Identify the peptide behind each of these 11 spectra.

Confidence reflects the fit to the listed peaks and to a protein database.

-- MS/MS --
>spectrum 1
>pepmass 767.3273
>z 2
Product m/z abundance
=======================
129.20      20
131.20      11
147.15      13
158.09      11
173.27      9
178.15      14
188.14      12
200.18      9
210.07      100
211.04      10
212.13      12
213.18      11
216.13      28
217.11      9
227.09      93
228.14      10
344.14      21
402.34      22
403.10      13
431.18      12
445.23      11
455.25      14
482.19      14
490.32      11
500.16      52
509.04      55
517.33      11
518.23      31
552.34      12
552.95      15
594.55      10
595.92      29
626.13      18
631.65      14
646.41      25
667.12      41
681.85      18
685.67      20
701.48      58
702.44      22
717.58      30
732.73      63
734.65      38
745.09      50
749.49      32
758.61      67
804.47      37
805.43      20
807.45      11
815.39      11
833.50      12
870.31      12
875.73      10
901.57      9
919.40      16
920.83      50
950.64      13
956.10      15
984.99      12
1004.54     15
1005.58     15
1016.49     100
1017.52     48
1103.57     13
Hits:
#1 C[+125.0477]DSSPDSAEDVRK (90%)
Annotation:
129.20 y1-H2O
147.15 y1
344.14 b2
402.34 y3
431.18 b3
500.16 b4-H2O
509.04 y9^2+
517.33 y4
518.23 b4
552.34 y10^2+
595.92 y11^2+
646.41 y5
717.58 y6
758.61 precursor-H2O^2+
804.47 y7
805.43 y7 isotope
870.31 b8-H2O
919.40 y8
1016.49 y9
1017.52 y9 isotope
1103.57 y10

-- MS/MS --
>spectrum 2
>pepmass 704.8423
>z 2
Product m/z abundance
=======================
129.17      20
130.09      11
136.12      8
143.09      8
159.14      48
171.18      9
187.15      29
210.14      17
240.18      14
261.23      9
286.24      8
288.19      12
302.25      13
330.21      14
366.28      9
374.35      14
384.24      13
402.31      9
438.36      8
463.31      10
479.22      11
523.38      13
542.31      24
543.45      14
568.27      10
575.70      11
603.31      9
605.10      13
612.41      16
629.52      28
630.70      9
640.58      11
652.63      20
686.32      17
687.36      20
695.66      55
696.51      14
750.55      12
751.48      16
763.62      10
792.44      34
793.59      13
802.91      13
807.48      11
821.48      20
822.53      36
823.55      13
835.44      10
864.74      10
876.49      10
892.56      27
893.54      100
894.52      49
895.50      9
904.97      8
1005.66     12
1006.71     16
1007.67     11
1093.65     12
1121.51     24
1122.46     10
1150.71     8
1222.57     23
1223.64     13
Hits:
#1 SVTC[+125.0477]TYSPALNK (90%)
Annotation:
129.17 y1-H2O
136.12 Imm-Y
159.14 a2
187.15 b2
261.23 y2
288.19 b3
374.35 y3
542.31 y5
695.66 precursor-H2O^2+
792.44 y7
793.59 y7 isotope
876.49 y8-NH3
893.54 y8
894.52 y8 isotope
1121.51 y9
1122.46 y9 isotope
1222.57 y10
1223.64 y10 isotope

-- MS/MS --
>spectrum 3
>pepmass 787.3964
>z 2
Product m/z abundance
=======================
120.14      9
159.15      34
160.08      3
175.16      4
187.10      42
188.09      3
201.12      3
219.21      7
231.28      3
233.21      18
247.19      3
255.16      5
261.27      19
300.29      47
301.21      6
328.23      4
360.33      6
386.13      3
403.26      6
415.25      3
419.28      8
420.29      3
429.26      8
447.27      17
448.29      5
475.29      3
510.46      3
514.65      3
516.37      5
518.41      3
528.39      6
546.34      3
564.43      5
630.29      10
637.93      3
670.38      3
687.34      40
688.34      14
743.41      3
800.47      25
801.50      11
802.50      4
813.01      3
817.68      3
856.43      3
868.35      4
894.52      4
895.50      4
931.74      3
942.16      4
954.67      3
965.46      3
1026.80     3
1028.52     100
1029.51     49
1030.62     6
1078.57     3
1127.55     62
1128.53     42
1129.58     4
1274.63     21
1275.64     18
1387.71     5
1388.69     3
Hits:
#1 SVLFVC[+125.0477]LGNIC[+125.0477]R (90%)
Annotation:
120.14 Imm-F
159.15 a2
175.16 y1
187.10 b2
300.29 b3
386.13 y2-NH3
403.26 y2
419.28 a4
429.26 b4-H2O
447.27 b4
448.29 b4 isotope
516.37 y3
518.41 a5
528.39 b5-H2O
546.34 b5
564.43 y8^2+
630.29 y4
637.93 y9^2+
670.38 y5-NH3
687.34 y5
688.34 y5 isotope
800.47 y6
801.50 y6 isotope
1028.52 y7
1029.51 y7 isotope
1127.55 y8
1128.53 y8 isotope
1274.63 y9
1275.64 y9 isotope
1387.71 y10
1388.69 y10 isotope

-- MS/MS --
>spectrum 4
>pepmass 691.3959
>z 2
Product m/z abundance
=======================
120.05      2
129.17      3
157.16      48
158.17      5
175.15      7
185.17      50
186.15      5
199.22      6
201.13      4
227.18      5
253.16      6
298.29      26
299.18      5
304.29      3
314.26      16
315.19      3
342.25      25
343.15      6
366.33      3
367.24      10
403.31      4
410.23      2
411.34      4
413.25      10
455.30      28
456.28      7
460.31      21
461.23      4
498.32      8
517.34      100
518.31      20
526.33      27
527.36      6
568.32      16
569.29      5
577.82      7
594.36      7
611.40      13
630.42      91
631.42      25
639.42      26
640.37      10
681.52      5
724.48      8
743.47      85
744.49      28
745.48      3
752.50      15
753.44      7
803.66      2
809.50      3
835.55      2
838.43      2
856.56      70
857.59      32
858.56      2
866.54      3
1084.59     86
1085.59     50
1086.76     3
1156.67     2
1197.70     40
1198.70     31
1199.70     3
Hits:
#1 AILC[+125.0477]LLLGGVER (90%)
Annotation:
157.16 a2
175.15 y1
185.17 b2
298.29 b3
304.29 y2
403.31 y3
460.31 y4
461.23 y4 isotope
498.32 a4
517.34 y5
518.31 y5 isotope
526.33 b4
527.36 b4 isotope
611.40 a5
630.42 y6
631.42 y6 isotope
639.42 b5
640.37 b5 isotope
724.48 a6
743.47 y7
744.49 y7 isotope
752.50 b6
753.44 b6 isotope
856.56 y8
857.59 y8 isotope
1084.59 y9
1085.59 y9 isotope
1197.70 y10
1198.70 y10 isotope

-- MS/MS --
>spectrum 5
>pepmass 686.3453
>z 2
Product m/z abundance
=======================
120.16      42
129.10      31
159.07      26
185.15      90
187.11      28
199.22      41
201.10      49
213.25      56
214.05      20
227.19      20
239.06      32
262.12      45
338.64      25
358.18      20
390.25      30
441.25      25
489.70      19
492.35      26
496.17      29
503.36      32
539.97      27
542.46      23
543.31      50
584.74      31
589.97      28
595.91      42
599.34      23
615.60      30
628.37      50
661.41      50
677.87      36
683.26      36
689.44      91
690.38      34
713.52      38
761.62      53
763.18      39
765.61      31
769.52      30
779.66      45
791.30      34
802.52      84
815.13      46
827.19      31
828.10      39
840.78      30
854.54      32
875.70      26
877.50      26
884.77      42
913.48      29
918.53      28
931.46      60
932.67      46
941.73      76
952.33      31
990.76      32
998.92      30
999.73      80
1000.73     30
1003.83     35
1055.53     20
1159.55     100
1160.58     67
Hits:
#1 VLC[+125.0477]ELADLQDK (90%)
Annotation:
129.10 y1-H2O
185.15 a2
213.25 b2
262.12 y2
390.25 y3
441.25 b3
503.36 y4
542.46 a4
689.44 y6
690.38 y6 isotope
802.52 y7
913.48 y8-H2O
931.46 y8
1159.55 y9
1160.58 y9 isotope

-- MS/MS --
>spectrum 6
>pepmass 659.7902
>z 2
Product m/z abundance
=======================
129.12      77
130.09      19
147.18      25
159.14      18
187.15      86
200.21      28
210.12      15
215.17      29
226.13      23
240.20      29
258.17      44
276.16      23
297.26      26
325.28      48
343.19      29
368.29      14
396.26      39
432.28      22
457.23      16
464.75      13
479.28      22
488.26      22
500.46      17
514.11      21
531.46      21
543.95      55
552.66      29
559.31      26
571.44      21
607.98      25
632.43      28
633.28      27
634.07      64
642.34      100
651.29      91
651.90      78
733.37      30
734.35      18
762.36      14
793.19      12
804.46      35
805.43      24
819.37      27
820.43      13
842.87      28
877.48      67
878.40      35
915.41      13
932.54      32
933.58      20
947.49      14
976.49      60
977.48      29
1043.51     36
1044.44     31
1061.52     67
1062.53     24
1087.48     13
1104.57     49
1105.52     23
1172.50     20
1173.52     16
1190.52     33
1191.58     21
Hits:
#1 KENQWC[+125.0477]EEK (90%)
Annotation:
129.12 y1-H2O
147.18 y1
159.14 Imm-W
240.20 b2-H2O
258.17 b2
276.16 y2
500.46 b4
531.46 y7^2+
819.37 y5
820.43 y5 isotope
947.49 y6
1043.51 b7
1061.52 y7
1062.53 y7 isotope
1172.50 b8
1173.52 b8 isotope
1190.52 y8
1191.58 y8 isotope

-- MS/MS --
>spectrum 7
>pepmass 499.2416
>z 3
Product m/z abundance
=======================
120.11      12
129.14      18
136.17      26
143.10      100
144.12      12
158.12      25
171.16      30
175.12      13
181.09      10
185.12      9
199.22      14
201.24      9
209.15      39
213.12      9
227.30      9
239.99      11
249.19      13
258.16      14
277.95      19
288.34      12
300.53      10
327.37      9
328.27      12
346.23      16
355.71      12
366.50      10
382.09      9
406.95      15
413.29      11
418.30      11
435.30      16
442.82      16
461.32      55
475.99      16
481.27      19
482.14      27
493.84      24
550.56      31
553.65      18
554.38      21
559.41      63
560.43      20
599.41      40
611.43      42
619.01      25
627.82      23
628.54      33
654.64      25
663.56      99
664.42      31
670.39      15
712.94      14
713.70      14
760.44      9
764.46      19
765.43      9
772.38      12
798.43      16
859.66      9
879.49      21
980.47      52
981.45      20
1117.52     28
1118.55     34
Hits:
#1 AVAHHTDC[+125.0477]TFIR (90%)
Annotation:
120.11 Imm-F
143.10 a2
158.12 y1-NH3
171.16 b2
175.12 y1
288.34 y2
418.30 y3-NH3
435.30 y3
442.82 y10^3+
559.41 y8^2+
627.82 y9^2+
663.56 y10^2+
712.94 y11^2+
764.46 y5
765.43 y5 isotope
879.49 y6
980.47 y7
981.45 y7 isotope
1117.52 y8

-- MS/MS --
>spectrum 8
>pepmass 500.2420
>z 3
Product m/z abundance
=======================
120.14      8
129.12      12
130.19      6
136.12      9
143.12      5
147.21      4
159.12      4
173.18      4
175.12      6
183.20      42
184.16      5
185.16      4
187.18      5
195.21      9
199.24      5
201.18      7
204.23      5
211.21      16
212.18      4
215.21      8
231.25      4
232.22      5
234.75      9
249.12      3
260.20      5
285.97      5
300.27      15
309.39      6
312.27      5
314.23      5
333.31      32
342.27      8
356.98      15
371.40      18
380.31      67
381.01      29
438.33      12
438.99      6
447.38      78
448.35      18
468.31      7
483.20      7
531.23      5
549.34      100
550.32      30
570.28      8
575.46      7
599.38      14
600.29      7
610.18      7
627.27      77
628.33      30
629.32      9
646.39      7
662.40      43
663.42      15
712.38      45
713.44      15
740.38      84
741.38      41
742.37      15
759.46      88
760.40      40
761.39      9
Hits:
#1 HGFC[+125.0477]GIPITDTGR (90%)
Annotation:
120.14 Imm-F
175.12 y1
195.21 b2
215.21 y2-NH3
232.22 y2
333.31 y3
342.27 b3
380.31 y7^2+
549.34 y5
550.32 y5 isotope
570.28 b4
627.27 b5
628.33 b5 isotope
662.40 y6
663.42 y6 isotope
740.38 b6
741.38 b6 isotope
759.46 y7
760.40 y7 isotope

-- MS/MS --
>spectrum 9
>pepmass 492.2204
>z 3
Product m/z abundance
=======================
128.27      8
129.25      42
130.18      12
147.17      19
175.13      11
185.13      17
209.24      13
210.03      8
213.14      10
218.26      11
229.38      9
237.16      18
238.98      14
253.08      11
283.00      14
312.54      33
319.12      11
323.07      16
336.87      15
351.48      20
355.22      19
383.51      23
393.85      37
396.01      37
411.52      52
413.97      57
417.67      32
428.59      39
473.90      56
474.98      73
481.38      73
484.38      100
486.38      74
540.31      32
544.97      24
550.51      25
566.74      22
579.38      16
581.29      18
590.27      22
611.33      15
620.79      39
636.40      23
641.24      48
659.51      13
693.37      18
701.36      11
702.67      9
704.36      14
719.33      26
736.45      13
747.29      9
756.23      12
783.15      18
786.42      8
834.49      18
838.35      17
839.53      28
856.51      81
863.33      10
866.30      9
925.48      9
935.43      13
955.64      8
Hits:
#1 HVSSETDESC[+125.0477]KK (90%)
Annotation:
147.17 y1
237.16 b2
417.67 y6^2+
486.38 precursor-H2O^3+
540.31 b5
590.27 y4
641.24 b6
701.36 y5-H2O
719.33 y5
756.23 b7
834.49 y6
935.43 y7

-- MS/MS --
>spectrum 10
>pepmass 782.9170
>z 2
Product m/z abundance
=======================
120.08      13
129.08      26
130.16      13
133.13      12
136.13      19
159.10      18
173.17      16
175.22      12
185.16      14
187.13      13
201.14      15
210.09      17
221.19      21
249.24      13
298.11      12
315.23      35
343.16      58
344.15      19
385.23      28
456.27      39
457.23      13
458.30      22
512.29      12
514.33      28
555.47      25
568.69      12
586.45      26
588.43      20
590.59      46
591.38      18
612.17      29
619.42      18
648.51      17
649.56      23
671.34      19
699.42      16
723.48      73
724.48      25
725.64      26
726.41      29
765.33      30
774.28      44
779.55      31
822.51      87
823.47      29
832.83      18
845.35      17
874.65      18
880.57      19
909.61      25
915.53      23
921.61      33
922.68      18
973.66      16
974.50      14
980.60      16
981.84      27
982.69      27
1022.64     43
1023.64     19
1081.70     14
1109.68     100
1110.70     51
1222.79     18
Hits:
#1 NC[+125.0477]ISTVVHQGLIR (90%)
Annotation:
175.22 y1
315.23 a2
343.16 b2
456.27 b3
457.23 b3 isotope
458.30 y4
555.47 y10^2+
586.45 y5
612.17 y11^2+
723.48 y6
724.48 y6 isotope
774.28 precursor-H2O^2+
822.51 y7
823.47 y7 isotope
921.61 y8
922.68 y8 isotope
1022.64 y9
1023.64 y9 isotope
1109.68 y10
1110.70 y10 isotope
1222.79 y11

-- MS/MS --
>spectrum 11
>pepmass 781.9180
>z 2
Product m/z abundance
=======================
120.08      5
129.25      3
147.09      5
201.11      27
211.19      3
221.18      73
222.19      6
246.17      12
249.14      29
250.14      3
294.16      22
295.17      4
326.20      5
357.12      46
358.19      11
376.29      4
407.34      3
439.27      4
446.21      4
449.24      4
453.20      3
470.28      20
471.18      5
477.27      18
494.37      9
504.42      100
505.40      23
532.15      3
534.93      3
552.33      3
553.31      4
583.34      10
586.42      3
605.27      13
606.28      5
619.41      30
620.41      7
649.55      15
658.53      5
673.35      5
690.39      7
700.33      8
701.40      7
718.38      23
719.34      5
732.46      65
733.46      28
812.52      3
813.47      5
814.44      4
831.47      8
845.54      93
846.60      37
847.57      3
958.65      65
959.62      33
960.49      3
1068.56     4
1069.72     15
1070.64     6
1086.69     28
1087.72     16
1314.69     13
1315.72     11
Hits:
#1 TFC[+125.0477]QLILDPIFK (90%)
Annotation:
120.08 Imm-F
147.09 y1
221.18 a2
249.14 b2
294.16 y2
407.34 y3
449.24 a3
477.27 b3
504.42 y4
505.40 y4 isotope
605.27 b4
606.28 b4 isotope
619.41 y5
620.41 y5 isotope
690.39 a5
700.33 b5-H2O
718.38 b5
719.34 b5 isotope
732.46 y6
733.46 y6 isotope
813.47 b6-H2O
831.47 b6
845.54 y7
846.60 y7 isotope
958.65 y8
959.62 y8 isotope
1069.72 y9-NH3
1070.64 y9-NH3 isotope
1086.69 y9
1087.72 y9 isotope
1314.69 y10
1315.72 y10 isotope

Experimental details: Sample organism: Homo sapiens. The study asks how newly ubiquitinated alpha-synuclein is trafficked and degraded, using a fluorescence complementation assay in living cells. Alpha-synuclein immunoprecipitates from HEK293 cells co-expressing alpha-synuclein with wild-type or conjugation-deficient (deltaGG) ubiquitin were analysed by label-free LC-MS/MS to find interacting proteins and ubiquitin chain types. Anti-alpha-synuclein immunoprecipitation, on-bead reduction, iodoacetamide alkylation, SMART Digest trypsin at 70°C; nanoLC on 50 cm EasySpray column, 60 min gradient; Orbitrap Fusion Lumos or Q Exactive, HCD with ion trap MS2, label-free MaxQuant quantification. The digestion used trypsin. Expect fragment mass errors of up to 0.5 m/z.